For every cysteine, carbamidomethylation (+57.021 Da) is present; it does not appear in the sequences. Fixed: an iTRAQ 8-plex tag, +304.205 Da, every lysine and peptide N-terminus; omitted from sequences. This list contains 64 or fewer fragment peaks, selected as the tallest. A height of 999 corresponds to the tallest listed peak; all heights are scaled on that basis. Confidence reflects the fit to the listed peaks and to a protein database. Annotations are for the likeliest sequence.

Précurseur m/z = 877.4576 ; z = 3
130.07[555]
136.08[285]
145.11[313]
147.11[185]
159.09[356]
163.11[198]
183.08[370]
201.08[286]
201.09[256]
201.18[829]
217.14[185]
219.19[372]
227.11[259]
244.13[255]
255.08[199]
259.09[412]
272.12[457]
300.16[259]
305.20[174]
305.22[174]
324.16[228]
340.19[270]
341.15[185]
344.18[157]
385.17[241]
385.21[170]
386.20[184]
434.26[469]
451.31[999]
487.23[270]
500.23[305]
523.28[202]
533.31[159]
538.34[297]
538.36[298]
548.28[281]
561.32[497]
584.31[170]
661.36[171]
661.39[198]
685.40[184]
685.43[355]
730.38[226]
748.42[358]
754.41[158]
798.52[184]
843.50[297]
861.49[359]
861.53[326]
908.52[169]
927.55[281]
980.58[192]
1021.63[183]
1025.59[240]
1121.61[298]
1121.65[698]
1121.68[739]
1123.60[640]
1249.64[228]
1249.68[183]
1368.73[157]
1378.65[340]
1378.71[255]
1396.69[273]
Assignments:
  451.31 y1 +K
  538.34 y2 +S
  685.43 y3 +F
  798.52 y4 +L
  927.55 y5 +E
  1121.65 y7 +PP
  561.32 y7^2
  754.41 y10^2 +WSI
  434.26 b1 +E
  548.28 b2 +N
  661.39 b3 +L
  748.42 b4 +S
  861.49 b5 +L
  1123.60 b7 +FD
  1396.69 b9 +WS
  730.38 b4-H2O
  843.50 b5-H2O
  1378.71 b9-H2O
  1368.73 a9
  324.16 PPE internal
  340.19 PEL internal
  584.31 PPELF internal
  159.09 imm. W
  305.22 tag ion
Putative peptide: ENLSLFDWSIPPELFSK [0.99]
Theoretical neutral mass: 2629.4253 Da
Error: -28.2 ppm
Explained intensity: 42%
Bonds covered: 13 of 16
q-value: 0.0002
Residues whose order the peaks leave open: F6-D7, W8-S9

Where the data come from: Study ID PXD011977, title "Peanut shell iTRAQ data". Sample: Arachis hypogaea. Conditions of this sample: run type: fraction series; material: shell; extract: high-pH reversed-phase peptide fraction; itraq channels: mixed treatment conditions. Enzyme used for proteolysis: trypsin. The data come from TripleTOF 5600.